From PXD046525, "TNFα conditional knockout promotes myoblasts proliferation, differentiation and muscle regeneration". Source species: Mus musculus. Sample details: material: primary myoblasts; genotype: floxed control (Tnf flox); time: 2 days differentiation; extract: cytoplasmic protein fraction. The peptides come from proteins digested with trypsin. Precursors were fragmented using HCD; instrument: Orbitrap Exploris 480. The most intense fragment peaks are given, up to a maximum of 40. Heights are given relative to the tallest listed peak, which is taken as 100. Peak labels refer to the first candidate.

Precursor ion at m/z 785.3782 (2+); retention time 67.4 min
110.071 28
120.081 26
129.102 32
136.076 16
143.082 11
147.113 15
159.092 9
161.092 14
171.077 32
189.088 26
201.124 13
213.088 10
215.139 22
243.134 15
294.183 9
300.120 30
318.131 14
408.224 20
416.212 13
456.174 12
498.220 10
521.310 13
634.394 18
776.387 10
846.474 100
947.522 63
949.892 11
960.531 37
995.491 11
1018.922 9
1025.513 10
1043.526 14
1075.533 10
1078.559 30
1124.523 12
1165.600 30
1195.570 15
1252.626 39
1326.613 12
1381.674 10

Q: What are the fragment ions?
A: 147.113 (y1), 294.183 (y2), 408.224 (y3), 521.310 (y4), 634.394 (y5), 846.474 (y7), 947.522 (y8), 1078.559 (y9), 1165.600 (y10), 1252.626 (y11), 1381.674 (y12), 189.088 (b2), 318.131 (b3), 129.102 (y1-H2O), 171.077 (b2-H2O), 300.120 (b3-H2O), 161.092 (a2), 213.088 (int(PD)), 120.081 (F immonium)

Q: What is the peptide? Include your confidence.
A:
1) STESSMTPDLLNFK 0.99

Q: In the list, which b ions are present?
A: b2 and b3.